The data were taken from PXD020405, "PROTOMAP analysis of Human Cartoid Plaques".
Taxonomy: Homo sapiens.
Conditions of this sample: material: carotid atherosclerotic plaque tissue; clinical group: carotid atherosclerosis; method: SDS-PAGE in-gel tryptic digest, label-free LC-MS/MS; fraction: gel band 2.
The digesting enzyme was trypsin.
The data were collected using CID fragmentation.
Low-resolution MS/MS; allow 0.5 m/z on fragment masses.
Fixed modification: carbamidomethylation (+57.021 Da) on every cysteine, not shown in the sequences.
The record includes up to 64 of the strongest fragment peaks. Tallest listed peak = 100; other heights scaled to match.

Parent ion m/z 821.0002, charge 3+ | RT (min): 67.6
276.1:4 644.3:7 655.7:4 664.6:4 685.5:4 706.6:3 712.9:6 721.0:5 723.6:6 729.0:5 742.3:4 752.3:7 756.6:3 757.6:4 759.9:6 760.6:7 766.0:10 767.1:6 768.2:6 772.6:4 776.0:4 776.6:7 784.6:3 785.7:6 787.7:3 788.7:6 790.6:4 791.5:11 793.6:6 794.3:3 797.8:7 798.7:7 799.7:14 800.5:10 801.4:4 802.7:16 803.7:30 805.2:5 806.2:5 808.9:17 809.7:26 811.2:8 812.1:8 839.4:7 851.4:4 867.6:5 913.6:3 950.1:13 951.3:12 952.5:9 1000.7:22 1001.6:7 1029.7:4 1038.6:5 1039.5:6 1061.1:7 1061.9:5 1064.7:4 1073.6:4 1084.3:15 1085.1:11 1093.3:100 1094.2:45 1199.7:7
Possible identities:
#1 FQGQTCEM(ox)CQTCLGVCAEHK with an M+1 precursor | likely, 65%
#2 FQGQ(deam)TCEM(ox)CQTCLGVCAEHK | unlikely, 10%
#3 FQGQTCEM(ox)CQ(deam)TCLGVCAEHK | unlikely, 10%
From protein: Integrin beta-1 (ITGB1, P05556)
Position in protein: 625-644
Taxon: Homo sapiens
Measured neutral mass: 2459.979 Da (M+1 peak)
Matched peaks under the best match: 1093.3 y18^2+, 1000.7 y16^2+, 1084.3 y18-18^2+ or y18-17^2+, 950.1 y15^2+, 644.3 y5, 276.1 b2, 851.4 b7, 1073.6 y9, 913.6 y8